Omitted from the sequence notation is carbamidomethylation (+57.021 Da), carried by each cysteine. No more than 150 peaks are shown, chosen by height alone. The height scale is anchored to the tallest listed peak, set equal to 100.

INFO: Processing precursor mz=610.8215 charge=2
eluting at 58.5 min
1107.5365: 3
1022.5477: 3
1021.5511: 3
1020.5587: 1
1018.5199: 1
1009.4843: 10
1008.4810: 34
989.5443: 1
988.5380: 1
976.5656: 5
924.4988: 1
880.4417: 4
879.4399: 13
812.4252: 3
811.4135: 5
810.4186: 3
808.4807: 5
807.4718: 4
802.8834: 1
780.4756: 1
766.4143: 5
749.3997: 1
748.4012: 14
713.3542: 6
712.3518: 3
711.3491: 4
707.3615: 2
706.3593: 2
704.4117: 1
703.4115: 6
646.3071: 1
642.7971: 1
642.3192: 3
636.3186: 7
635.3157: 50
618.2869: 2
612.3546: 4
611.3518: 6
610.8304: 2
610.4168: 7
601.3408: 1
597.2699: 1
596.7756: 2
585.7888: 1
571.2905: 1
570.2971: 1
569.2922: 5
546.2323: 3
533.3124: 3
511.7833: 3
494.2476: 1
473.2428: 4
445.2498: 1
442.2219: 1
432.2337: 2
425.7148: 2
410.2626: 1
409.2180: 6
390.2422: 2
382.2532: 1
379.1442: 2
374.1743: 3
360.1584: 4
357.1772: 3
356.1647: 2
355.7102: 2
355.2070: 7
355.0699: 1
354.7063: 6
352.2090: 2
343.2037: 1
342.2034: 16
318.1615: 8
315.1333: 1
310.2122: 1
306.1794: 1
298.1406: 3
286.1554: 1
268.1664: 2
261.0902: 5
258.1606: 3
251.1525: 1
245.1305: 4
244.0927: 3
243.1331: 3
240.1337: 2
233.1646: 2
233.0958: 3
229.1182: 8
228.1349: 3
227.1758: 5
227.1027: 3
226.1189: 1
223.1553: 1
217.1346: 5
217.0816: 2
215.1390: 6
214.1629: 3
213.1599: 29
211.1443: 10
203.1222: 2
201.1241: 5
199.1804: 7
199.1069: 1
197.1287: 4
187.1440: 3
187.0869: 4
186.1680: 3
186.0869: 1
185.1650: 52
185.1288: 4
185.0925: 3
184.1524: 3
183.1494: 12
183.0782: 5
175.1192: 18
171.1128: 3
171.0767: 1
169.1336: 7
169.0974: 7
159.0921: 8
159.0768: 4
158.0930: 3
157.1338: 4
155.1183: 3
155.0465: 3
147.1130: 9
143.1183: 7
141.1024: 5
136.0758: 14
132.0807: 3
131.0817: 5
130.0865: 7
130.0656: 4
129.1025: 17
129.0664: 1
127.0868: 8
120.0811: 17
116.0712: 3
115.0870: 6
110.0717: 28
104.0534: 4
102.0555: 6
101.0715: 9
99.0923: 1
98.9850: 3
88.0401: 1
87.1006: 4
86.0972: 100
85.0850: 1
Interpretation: LVEMLPEAYR
Est. probability: 99%
Modified residues: none | Molecular formula: C55H89N13O16S | Bonds covered: 6 of 9 | Source protein: TIGR02265 family protein (MXAN_7408, Q1CVQ9) | Order taken from the database: L1-V2, P6-E7, A8-Y9
Peak assignments:
86.0972 imm L/I
87.1006 imm L/I iso1
102.0555 imm E
104.0534 imm M
136.0758 imm Y
158.0930 y1-NH3
175.1192 y1
183.1494 internal-LP-CO
184.1524 internal-LP-CO iso1
185.1650 a2
186.1680 a2 iso1
199.1069 internal-PE-CO
201.1241 internal-VE-CO
211.1443 internal-LP
213.1599 b2
214.1629 b2 iso1
227.1027 internal-PE
229.1182 internal-VE
233.0958 internal-EM-CO
245.1305 internal-ML
261.0902 internal-EM
298.1406 internal-PEA
318.1615 y5^2
342.2034 b3
343.2037 b3 iso1
356.1647 internal-EML-H2O
360.1584 internal-VEM
374.1743 internal-EML
409.2180 y3
445.2498 a4
473.2428 b4
618.2869 y5-NH3
635.3157 y5
636.3186 y5 iso1
748.4012 y6
749.3997 y6 iso1
879.4399 y7
880.4417 y7 iso1
1008.4810 y8
1009.4843 y8 iso1

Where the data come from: The sample material stems from Myxococcus xanthus DK 1622. Recorded for this sample: strain: DK1622 derivative. The proteins had been digested by trypsin. Mass spectrometer: Q Exactive.